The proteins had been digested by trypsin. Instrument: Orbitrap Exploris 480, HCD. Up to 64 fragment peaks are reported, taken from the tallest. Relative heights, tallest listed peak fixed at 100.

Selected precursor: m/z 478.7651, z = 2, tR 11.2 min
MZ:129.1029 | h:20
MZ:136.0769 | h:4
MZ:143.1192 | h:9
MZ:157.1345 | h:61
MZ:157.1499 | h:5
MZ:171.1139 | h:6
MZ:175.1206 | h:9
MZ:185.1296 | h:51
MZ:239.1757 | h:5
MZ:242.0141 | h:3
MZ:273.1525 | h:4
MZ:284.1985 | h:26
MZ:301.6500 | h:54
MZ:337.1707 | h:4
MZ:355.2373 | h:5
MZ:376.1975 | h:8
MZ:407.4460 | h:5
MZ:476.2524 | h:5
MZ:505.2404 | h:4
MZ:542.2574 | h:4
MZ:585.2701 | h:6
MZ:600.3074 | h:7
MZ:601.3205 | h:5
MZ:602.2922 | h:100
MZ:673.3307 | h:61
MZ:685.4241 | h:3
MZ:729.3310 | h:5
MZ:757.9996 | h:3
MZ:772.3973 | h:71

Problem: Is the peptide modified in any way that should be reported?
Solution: No, none.

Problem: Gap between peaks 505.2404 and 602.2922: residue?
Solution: The two peaks differ by 97.0518; this matches proline (P), residue mass 97.0528.

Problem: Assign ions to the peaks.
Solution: internal VA-CO = 143.1192 | a2 = 157.1345 | internal VA = 171.1139 | y1 = 175.1206 | b2 = 185.1296 | b3 = 284.1985 | y5++ = 301.6500 | y6++ = 337.1707 | b4 = 355.2373 | y3 = 376.1975 | y4 = 505.2404 | y5-NH3 = 585.2701 | y5 = 602.2922 | y6 = 673.3307 | y7 = 772.3973

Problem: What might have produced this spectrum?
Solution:
#1 AIVAPESNR (confident)

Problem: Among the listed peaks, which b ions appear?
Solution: b2, b3 and b4.

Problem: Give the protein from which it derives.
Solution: NAD(P)-binding protein (GFC01_12500, A0A6N7IU69, Desulfofundulus thermobenzoicus), residues 846 to 854 (not unique: other genes encoding it, 1).

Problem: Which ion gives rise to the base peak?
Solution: m/z 602.2922: y5, the last 5 residues (PESNR), charge 1+.

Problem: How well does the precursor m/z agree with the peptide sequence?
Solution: Compared with the calculated m/z (478.7616), the error amounts to +7.3 ppm.